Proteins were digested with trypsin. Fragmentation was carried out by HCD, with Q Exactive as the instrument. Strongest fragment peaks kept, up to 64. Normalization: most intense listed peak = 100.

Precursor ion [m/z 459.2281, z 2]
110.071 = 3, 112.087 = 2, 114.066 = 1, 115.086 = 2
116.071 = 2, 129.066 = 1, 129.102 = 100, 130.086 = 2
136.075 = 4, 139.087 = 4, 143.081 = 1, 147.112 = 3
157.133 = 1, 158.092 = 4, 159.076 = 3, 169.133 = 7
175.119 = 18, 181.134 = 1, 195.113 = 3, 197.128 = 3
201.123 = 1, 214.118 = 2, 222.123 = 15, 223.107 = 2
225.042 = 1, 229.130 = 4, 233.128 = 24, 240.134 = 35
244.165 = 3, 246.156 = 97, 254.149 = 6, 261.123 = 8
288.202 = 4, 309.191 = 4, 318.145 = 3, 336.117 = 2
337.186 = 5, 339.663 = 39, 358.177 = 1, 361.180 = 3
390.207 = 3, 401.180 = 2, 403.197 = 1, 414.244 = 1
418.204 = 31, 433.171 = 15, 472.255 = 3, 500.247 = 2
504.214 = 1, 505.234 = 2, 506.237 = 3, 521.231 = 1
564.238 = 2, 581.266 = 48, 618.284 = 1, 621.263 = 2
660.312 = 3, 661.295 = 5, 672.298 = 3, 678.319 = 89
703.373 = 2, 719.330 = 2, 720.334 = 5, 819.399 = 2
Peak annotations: 175.119: y1 | 246.156: y2 | 361.180: y3 | 418.204: y4 | 581.266: y5 | 678.319: y6 | 339.663: y6(2+) | 240.134: b2 | 337.186: b3 | 500.247: b4 | 672.298: b6 | 158.092: y1-17 | 229.130: y2-17 | 401.180: y4-17 | 564.238: y5-17 | 660.312: y6-18 | 661.295: y6-17 | 222.123: b2-18 | 223.107: b2-17 | 309.191: a3 | 472.255: a4 | 233.128: int PY-28 | 261.123: int PY | 318.145: int PYG | 336.117: int YGD | 433.171: int PYGD | 112.087: R-17 immonium | 136.075: Y immonium
Assignment: (pyro)-QKPYGDAR (very strong, 99%)
Elemental formula: C40H60N12O13 | Backbone bonds with an ion: 6 of 7